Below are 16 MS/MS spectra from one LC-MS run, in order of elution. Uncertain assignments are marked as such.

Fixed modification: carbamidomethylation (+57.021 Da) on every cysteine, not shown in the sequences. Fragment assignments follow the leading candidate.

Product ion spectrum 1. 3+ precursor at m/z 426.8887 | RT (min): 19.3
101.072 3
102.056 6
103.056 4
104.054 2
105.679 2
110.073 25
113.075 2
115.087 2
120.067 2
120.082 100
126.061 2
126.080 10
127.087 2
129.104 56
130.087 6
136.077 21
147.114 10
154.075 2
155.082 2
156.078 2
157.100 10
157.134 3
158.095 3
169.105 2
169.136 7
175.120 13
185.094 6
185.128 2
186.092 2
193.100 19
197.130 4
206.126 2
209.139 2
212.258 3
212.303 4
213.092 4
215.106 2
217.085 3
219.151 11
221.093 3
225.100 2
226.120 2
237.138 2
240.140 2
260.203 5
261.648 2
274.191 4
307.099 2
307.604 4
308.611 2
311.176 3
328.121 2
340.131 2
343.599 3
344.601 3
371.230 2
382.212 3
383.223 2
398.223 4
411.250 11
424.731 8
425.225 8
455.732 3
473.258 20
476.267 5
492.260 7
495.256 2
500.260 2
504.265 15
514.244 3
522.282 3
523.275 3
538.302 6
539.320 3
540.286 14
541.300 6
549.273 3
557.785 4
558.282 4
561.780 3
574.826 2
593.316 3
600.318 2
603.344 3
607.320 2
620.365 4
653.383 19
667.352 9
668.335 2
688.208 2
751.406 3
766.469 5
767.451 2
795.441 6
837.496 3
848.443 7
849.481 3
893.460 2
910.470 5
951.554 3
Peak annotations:
175.120  y1
538.302  y4
667.352  y5
795.441  y6
398.223  y6++
910.470  y7
504.265  y8++
561.780  y9++
157.100  b2
158.095  y1-NH3
495.256  y8-H2O++
129.104  a2
371.230  KEL internal
102.056  imm E
136.077  imm Y
Proposed peptide: GVDPDKELSYR
Certainty: 0.98

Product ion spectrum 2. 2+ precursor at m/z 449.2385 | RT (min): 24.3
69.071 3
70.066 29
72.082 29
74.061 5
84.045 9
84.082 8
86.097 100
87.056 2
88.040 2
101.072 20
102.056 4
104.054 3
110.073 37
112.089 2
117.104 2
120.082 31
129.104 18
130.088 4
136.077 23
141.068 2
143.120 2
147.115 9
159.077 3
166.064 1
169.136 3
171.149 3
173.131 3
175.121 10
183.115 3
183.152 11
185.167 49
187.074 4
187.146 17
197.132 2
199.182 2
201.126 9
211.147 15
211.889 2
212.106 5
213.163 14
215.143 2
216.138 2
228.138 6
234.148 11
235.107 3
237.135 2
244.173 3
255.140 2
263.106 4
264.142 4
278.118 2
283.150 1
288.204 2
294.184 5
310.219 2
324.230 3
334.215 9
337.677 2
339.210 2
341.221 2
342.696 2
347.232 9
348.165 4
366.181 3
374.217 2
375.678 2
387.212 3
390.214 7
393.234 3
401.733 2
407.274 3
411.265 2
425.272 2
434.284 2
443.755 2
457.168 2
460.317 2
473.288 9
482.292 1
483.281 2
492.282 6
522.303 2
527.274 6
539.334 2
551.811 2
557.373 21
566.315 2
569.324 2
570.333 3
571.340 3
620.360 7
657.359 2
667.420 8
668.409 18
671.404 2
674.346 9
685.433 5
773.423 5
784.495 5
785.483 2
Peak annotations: none
Proposed peptide: unidentified

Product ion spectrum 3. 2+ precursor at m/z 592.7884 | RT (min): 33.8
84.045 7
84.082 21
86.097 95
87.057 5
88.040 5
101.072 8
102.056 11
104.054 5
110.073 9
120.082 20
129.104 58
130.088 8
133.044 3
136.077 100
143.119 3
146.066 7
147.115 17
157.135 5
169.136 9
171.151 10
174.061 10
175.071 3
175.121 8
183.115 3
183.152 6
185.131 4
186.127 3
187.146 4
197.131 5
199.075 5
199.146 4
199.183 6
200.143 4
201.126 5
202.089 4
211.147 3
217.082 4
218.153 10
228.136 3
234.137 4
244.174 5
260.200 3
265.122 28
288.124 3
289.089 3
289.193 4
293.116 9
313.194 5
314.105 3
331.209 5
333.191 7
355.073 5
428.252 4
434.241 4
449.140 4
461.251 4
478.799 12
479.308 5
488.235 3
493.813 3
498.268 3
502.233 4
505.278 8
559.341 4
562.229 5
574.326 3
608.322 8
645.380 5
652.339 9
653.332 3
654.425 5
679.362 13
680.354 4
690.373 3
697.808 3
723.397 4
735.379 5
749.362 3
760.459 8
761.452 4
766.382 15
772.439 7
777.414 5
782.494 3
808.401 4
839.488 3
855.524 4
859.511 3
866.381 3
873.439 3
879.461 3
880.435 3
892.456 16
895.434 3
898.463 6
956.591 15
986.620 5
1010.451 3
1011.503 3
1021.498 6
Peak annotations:
147.115  y1
218.153  y2
559.341  y5
777.414  y7
892.456  y8
1021.498  y9
293.116  b2
129.104  y1-H2O
130.088  y1-NH3
200.143  y2-H2O
201.126  y2-NH3
265.122  a2
449.140  DSMD internal
84.045  imm E-H2O
84.082  imm K-NH3
86.097  imm L/I
88.040  imm D
102.056  imm E
104.054  imm M
136.077  imm Y
Proposed peptide: YEDSMDLIAK
Certainty: 0.90

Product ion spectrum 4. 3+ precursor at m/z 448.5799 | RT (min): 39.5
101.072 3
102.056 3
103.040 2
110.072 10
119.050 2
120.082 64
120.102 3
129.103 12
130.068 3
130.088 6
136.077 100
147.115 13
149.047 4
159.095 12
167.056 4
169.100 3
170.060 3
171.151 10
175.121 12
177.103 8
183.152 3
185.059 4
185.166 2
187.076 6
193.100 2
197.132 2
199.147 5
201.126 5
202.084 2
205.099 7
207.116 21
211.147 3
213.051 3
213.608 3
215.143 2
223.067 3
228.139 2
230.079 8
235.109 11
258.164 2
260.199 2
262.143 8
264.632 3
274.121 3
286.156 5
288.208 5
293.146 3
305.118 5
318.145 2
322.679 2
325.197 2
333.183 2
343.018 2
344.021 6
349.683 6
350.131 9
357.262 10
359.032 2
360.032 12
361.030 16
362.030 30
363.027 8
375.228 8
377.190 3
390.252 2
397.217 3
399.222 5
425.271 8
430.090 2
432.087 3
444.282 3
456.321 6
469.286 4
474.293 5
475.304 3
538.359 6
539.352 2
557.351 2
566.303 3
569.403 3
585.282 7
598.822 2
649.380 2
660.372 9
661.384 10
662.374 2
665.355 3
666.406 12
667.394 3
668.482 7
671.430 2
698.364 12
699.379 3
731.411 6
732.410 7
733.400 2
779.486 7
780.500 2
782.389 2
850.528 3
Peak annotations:
175.121  y1
288.208  y2
425.271  y3
538.359  y4
666.406  y5
779.486  y6
390.252  y6++
850.528  y7
469.286  y8++
598.822  y11++
205.099  b2
649.380  y5-NH3
325.197  y5-NH3++
274.121  b3-H2O
177.103  a2
101.072  imm Q
110.072  imm H
120.082  imm F
Proposed peptide: FGSDSALQIHLR
Certainty: 0.95

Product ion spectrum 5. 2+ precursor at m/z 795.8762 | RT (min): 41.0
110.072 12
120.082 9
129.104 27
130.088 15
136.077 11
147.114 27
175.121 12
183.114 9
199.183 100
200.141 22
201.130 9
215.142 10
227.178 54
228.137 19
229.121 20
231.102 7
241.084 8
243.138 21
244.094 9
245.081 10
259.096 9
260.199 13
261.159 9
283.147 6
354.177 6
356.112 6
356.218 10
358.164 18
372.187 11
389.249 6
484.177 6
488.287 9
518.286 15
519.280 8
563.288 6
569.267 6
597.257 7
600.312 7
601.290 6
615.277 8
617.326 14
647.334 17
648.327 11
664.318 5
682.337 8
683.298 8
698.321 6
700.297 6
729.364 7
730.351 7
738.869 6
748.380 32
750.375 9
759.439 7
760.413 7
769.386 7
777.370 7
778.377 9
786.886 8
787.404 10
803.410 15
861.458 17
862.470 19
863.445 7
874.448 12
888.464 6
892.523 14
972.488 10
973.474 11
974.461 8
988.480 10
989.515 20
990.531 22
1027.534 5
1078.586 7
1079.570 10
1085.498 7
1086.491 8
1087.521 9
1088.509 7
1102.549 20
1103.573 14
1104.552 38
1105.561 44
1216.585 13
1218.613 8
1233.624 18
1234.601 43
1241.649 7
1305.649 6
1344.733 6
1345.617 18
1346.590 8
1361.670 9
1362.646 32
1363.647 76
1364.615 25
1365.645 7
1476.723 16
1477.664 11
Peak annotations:
147.114  y1
261.159  y2
488.287  y4
617.326  y5
803.410  y6
874.448  y7
988.480  y8
1102.549  y9
1362.646  y11
1477.664  y12
229.121  b2
358.164  b3
129.104  y1-H2O
130.088  y1-NH3
600.312  y5-NH3
1085.498  y9-NH3
1345.617  y11-NH3
Proposed peptide: IDEMNNAWENLNK
Certainty: 0.90

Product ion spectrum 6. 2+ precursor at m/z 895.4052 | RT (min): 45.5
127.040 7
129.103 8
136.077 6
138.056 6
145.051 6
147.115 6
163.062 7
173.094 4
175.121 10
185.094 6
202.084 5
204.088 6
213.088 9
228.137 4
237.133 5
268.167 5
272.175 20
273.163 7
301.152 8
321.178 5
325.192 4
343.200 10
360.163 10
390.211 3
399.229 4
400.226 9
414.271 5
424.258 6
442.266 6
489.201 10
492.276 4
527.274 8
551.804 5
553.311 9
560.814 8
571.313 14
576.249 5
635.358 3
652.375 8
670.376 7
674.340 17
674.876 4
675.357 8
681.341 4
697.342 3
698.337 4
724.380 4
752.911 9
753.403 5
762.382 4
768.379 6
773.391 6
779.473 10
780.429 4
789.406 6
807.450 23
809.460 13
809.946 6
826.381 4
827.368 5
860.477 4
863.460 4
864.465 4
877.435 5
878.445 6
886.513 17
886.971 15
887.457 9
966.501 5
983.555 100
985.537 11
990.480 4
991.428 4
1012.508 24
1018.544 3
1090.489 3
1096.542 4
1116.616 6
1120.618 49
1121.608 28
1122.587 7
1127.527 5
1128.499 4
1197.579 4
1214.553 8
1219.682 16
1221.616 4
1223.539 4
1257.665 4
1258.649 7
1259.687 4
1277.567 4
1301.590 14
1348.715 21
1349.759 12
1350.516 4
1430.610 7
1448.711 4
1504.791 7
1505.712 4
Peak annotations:
147.115  y1
321.178  y3
681.341  y7
768.379  y8
1012.508  y10
1127.527  y11
1214.553  y12
1301.590  y13
213.088  b2
360.163  b3
489.201  b4
129.103  y1-H2O
185.094  a2
Proposed peptide: DPFESSDPFSSSSVSSK
Certainty: 0.90

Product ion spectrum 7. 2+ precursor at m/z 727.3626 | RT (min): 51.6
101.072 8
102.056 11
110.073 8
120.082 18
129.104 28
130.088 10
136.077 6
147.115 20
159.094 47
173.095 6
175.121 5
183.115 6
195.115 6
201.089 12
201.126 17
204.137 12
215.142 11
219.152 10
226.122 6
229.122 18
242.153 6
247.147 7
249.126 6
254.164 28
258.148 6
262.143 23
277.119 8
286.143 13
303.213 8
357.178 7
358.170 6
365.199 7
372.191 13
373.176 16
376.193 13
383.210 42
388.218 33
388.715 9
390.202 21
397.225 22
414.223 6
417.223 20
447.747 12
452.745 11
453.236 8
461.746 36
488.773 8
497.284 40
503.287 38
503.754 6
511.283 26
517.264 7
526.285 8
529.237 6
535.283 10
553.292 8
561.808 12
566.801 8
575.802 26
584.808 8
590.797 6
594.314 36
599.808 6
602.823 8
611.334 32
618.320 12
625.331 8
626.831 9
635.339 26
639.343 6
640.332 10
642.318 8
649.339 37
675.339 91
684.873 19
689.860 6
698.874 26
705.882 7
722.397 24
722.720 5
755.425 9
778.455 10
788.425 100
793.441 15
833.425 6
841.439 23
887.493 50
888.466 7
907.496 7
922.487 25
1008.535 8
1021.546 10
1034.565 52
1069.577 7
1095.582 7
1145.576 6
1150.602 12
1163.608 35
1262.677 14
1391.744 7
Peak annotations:
147.115  y1
204.137  y2
778.455  y7
907.496  y8
1008.535  y9
1095.582  y10
129.104  y1-H2O
130.088  y1-NH3
101.072  imm Q
102.056  imm E
136.077  imm Y
159.094  imm W
Proposed peptide: GDWSTEALYQVGK
Certainty: 0.85

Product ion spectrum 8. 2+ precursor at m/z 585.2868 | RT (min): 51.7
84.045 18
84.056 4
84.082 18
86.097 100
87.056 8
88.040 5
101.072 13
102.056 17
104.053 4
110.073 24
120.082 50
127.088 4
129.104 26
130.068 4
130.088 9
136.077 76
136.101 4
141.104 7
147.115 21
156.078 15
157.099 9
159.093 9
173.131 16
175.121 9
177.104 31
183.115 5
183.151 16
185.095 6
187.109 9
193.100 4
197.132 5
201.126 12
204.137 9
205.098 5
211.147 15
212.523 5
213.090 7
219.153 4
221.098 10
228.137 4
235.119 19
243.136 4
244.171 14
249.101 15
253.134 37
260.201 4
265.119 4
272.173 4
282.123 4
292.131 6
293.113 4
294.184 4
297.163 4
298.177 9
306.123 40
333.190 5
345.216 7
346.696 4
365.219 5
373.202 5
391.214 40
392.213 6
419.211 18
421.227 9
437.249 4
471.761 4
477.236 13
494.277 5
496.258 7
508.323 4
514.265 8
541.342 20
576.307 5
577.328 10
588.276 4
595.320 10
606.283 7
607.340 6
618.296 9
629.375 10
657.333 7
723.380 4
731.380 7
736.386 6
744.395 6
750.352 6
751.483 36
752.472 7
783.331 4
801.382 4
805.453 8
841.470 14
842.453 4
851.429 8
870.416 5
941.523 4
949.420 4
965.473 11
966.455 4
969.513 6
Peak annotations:
147.115  y1
294.184  y2
365.219  y3
607.340  y5
736.386  y6
851.429  y7
965.473  y8
205.098  b2
129.104  y1-H2O
130.088  y1-NH3
477.236  y4-NH3
177.104  a2
84.045  imm E-H2O
84.082  imm K-NH3
86.097  imm L/I
87.056  imm N
88.040  imm D
102.056  imm E
120.082  imm F
Proposed peptide: GFNDELEAFK
Certainty: 0.85

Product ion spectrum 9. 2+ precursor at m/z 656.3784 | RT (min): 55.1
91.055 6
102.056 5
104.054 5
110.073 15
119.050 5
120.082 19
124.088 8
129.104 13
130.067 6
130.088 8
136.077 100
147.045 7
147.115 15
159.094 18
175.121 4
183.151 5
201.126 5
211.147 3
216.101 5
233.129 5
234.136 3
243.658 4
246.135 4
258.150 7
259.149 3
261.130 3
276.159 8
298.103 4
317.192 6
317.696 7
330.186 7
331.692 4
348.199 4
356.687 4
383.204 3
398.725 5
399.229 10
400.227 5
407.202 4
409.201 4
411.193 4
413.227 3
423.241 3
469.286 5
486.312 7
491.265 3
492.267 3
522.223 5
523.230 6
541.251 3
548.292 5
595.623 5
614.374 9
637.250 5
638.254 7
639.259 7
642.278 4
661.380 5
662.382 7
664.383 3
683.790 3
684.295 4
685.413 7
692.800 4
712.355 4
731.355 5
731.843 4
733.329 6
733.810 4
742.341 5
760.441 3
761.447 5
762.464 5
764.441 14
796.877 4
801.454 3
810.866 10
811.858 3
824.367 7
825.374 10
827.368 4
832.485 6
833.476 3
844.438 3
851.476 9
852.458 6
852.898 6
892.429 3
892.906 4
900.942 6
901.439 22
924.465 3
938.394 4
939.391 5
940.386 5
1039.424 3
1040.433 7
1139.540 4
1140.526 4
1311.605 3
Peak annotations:
147.115  y1
469.286  y4
764.441  y7
851.476  y8
201.126  b2
348.199  b3
129.104  y1-H2O
130.088  y1-NH3
833.476  y8-H2O
330.186  b3-H2O
120.082  imm F
Proposed peptide: LSFISPPTPQPK
Certainty: 0.85

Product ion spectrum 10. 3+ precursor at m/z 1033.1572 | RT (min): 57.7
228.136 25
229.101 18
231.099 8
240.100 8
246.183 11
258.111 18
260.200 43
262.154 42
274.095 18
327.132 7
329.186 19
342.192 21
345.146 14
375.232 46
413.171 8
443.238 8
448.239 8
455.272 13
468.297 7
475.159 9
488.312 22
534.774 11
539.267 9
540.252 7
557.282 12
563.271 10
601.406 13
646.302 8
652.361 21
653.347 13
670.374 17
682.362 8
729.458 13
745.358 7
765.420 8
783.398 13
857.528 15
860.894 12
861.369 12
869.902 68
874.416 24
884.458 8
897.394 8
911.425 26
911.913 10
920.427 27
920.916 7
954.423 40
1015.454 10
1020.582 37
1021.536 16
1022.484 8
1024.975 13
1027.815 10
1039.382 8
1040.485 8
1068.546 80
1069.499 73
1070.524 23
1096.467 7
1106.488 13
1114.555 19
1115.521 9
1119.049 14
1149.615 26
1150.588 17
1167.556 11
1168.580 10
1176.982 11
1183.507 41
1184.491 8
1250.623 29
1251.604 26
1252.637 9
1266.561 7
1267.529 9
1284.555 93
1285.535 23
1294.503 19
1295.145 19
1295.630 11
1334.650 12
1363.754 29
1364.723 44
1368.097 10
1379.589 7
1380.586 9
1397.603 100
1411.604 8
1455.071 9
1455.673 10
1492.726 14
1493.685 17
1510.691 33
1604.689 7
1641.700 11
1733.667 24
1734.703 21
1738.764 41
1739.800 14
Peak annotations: none
Proposed peptide: not identified

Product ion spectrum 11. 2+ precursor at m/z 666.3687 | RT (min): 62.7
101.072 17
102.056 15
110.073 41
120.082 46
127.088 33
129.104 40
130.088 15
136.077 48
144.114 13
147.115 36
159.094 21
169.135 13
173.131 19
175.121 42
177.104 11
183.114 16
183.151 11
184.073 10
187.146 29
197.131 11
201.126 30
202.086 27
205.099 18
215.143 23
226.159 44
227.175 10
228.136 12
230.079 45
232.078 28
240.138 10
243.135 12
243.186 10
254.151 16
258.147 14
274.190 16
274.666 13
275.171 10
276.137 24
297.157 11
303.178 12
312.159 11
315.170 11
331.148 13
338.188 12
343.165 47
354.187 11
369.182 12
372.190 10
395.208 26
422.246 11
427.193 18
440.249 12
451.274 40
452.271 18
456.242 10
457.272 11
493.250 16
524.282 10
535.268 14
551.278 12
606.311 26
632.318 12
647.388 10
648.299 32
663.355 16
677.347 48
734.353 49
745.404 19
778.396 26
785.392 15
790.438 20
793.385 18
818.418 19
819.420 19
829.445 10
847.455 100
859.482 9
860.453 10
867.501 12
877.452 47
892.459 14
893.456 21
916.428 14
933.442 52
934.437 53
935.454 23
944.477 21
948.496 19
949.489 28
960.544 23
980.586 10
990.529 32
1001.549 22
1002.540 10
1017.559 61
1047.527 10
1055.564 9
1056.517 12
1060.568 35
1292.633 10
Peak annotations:
175.121  y1
535.268  y5
606.311  y6
677.347  y7
790.438  y8
847.455  y9
960.544  y10
1017.559  y11
202.086  b3
315.170  b4
372.190  b5
829.445  y9-H2O
184.073  b3-H2O
297.157  b4-H2O
354.187  b5-H2O
524.282  b7-H2O
Proposed peptide: GGSLGLGLAAMGTAR
Certainty: 0.99

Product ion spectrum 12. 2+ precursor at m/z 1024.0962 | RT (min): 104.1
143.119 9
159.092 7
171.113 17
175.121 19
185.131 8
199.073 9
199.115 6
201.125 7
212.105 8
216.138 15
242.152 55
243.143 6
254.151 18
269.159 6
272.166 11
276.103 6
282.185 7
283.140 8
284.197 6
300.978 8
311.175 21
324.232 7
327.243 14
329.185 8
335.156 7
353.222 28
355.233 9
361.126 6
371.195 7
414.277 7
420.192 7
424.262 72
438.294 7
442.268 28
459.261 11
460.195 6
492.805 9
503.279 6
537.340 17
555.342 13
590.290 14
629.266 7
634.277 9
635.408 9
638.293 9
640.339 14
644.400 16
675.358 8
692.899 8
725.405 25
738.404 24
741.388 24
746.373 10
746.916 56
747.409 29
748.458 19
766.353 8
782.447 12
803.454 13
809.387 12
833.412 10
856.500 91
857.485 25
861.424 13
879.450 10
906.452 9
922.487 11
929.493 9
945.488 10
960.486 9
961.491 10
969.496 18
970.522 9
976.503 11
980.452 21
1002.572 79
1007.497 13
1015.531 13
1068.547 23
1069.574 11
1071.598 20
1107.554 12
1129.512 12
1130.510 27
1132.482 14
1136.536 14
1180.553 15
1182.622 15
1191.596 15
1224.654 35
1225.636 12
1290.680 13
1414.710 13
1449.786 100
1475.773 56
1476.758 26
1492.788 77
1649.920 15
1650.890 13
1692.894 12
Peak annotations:
503.279  y4
640.339  y5
741.388  y6
969.496  y8
1068.547  y9
1224.654  y11
1492.788  y13
746.916  y13++
803.454  y14++
1692.894  y15
171.113  b2
242.152  b3
355.233  b4
442.268  b5
555.342  b6
1475.773  y13-NH3
738.404  y13-NH3++
424.262  b5-H2O
537.340  b6-H2O
143.119  a2
284.197  VAI internal
Proposed peptide: AVAISLPK[Carbamyl]GVVEVTHDLQK
Certainty: 0.90

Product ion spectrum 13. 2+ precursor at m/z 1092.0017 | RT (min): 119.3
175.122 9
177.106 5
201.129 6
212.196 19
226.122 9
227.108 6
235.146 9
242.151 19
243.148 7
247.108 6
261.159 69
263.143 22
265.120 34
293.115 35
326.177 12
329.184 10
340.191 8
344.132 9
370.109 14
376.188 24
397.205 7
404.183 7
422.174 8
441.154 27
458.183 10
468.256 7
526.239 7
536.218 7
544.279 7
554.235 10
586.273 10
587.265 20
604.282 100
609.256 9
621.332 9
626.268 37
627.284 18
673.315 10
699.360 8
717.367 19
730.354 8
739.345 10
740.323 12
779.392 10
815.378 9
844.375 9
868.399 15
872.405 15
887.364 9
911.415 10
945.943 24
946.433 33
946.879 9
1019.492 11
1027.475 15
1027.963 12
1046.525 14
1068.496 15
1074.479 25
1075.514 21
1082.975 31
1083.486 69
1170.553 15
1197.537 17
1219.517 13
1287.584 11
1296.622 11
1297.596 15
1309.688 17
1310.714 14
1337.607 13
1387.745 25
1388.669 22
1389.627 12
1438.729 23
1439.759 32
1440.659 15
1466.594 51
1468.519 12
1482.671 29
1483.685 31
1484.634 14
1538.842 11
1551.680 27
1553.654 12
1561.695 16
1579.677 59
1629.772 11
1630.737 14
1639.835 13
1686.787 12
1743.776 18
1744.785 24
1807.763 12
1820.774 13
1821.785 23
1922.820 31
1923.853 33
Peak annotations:
261.159  y2
376.188  y3
604.282  y5
717.367  y6
868.399  y7
1068.496  y9
1197.537  y10
1296.622  y11
1482.671  y13
1629.772  y14
815.378  y14++
1686.787  y15
1743.776  y16
872.405  y16++
945.943  y17++
1027.475  y18++
293.115  b2
554.235  b5
887.364  b8
1466.594  b13
1579.677  b14
1807.763  b16
1922.820  b17
243.148  y2-H2O
586.273  y5-H2O
587.265  y5-NH3
699.360  y6-H2O
526.239  y9-NH3++
422.174  b3-H2O
536.218  b5-H2O
740.323  b7-H2O
1297.596  b12-H2O
1561.695  b14-H2O
265.120  a2
1082.975  precursor-H2O++
1083.486  precursor-NH3++
344.132  PMD internal
1483.685  y13 iso1
1744.785  y16 iso1
Proposed peptide: EYFGGFGEVESIELPMDNK plus a sodium ion in place of a proton (+21.982 Da), site not determined
Certainty: 0.90

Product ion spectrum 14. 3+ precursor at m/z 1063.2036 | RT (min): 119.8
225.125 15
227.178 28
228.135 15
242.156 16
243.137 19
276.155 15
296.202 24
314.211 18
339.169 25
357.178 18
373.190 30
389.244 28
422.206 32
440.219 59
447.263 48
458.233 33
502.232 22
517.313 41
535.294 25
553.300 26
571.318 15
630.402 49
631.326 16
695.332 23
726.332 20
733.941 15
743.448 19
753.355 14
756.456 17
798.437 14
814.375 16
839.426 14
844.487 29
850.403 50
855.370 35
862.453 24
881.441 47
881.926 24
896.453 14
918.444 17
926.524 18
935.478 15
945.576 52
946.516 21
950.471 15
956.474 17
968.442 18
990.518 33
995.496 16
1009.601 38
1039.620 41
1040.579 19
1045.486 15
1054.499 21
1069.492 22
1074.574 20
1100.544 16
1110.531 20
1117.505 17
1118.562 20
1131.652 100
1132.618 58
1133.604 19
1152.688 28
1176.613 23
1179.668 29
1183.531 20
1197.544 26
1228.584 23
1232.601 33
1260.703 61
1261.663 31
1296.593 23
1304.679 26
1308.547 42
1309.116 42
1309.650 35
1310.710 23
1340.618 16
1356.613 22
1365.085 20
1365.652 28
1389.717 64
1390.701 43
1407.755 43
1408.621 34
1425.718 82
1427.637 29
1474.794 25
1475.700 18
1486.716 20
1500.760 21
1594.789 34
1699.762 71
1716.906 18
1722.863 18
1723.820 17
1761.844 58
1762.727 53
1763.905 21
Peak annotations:
276.155  y2
389.244  y3
1132.618  y10
1261.663  y11
631.326  y11++
1390.701  y12
881.926  y15++
1309.116  y22++
1365.652  y23++
243.137  b2
357.178  b3
458.233  b4
571.318  b5
1197.544  b10
1500.760  y13-H2O
225.125  b2-H2O
339.169  b3-H2O
440.219  b4-H2O
553.300  b5-H2O
1408.621  b12-NH3
753.355  b13-NH3++
373.190  PFQ internal
502.232  EPFQ internal
Proposed peptide: ELNTLCSELHVEPFQEEGETTILQ[Deamidated]LEK
Certainty: 0.50
Also possible: ELNTLCSELHVEPFQEEGETTILQLEK with an M+1 precursor (0.10)
A deamidated peptide is hard to tell from a heavier isotope of the unmodified one.

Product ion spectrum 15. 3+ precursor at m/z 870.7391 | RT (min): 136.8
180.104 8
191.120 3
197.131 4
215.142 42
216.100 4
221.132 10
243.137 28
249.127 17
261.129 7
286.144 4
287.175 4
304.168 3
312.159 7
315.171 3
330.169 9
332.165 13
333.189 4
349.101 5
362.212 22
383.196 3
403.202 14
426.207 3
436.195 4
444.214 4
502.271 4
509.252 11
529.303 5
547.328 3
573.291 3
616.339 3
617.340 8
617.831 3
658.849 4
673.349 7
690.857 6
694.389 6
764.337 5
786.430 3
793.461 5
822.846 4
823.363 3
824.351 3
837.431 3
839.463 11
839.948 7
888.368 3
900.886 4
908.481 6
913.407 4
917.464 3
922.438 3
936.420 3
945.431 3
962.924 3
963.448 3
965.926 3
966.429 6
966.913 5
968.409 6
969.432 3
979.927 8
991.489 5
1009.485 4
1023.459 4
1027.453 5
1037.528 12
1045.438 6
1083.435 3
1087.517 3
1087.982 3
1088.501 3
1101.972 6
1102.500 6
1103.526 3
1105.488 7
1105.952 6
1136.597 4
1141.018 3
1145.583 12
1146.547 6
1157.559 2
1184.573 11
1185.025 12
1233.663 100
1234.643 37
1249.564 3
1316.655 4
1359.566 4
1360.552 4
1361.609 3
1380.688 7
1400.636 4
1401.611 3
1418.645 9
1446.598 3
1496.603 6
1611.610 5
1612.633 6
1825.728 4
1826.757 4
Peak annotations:
968.409  y8
1083.435  y9
1359.566  y11
1496.603  y12
1611.610  y13
962.924  y16++
1027.453  y17++
1105.488  y19++
1141.018  y20++
243.137  b2
330.169  b3
312.159  b3-H2O
383.196  b4-H2O
1380.688  b13-H2O
215.142  a2
Proposed peptide: LESAGVEVTLDHFEDGFHGCMIF
Certainty: 0.90

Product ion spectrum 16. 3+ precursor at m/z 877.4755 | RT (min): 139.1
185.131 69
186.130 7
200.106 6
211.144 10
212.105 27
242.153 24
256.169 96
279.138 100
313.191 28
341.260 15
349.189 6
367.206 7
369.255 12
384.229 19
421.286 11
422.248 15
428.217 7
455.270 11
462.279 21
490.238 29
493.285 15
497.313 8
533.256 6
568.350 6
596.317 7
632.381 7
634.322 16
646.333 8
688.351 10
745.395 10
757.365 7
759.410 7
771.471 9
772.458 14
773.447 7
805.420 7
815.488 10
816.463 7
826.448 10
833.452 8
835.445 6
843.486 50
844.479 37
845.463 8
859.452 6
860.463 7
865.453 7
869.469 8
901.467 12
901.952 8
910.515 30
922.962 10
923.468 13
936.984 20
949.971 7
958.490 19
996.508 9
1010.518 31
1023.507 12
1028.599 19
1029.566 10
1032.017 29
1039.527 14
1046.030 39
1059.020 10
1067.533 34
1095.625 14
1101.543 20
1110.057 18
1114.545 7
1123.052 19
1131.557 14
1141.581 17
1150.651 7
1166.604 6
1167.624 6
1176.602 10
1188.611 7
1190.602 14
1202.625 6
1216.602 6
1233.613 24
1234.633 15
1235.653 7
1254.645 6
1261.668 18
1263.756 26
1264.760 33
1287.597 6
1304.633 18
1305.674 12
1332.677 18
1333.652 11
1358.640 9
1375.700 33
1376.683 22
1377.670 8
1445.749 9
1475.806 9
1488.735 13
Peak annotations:
349.189  y3
462.279  y4
634.322  y6
805.420  y7
1039.527  y9
1233.613  y11
1304.633  y12
1375.700  y13
688.351  y13++
1488.735  y14
865.453  y16++
922.962  y17++
958.490  y18++
1032.017  y19++
1067.533  y20++
1131.557  y21++
185.131  b2
256.169  b3
369.255  b4
497.313  b5
568.350  b6
901.467  b9
1141.581  b22++
1216.602  y11-NH3
1287.597  y12-NH3
1358.640  y13-NH3
949.971  y18-NH3++
1023.507  y19-NH3++
1059.020  y20-NH3++
1123.052  y21-NH3++
869.469  b17-NH3++
1176.602  b23-NH3++
341.260  a4
200.106  AAG internal
313.191  ALQ internal
384.229  AALQ internal
428.217  ADQL internal
923.468  y17++ iso1
Proposed peptide: IAALQAFADQLIAAGHYAK[Carbamyl]GDISSR
Certainty: 0.75

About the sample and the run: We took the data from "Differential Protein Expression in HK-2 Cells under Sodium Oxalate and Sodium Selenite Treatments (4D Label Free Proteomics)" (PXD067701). Sample: Homo sapiens. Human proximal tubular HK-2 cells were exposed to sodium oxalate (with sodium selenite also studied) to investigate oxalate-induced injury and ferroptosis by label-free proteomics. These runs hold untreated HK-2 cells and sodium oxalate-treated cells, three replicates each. Sample conditions: strain: HK-2; material: cells. The peptides result from digestion with trypsin. The measurements used Q Exactive as the mass spectrometer and HCD for fragmentation.